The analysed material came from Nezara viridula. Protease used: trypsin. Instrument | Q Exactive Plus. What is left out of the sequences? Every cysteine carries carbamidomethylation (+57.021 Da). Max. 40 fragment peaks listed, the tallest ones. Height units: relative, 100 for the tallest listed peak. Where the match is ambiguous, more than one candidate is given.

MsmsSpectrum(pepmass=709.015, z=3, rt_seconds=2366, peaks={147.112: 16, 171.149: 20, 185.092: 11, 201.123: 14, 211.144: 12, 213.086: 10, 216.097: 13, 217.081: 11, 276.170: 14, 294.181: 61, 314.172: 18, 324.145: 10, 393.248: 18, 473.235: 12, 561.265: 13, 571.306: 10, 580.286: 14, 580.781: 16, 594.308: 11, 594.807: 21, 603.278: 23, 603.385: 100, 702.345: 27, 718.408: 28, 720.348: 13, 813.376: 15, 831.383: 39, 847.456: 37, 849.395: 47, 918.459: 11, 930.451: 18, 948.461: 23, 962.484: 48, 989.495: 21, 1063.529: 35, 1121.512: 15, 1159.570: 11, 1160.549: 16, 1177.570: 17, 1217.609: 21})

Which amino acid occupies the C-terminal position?
K, lysine.

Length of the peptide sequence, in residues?
The peptide is 18 residues long.

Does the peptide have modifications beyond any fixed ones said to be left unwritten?
Nope.

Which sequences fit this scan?
ETFKDVEVNTDEDPLVFK - 99%

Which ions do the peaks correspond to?
603.39: y(5)+ | 294.18: y(2)+ | 962.48: y(8)+ | 849.40: b(7)+ | 831.38: b(7)-H2O+ | 847.46: y(7)+ | 1063.53: y(9)+ | 718.41: y(6)+ | 702.35: b(6)-H2O+ | 603.28: b(5)-H2O+ | 948.46: b(8)+ | 989.50: y(17)-H2O++ | 930.45: b(8)-H2O+ | 393.25: y(3)+ | 1177.57: y(10)+ | 580.78: y(10)-NH3++ | 1160.55: y(10)-NH3+ | 147.11: y(1)+ | 276.17: y(2)-H2O+ | 580.29: y(10)-H2O++ | 216.10: internal-NT | 720.35: b(6)+ | 473.24: y(8)-NH3++ | 211.14: internal-PL | 1159.57: y(10)-H2O+ | 217.08: internal-TD | 213.09: b(2)-H2O+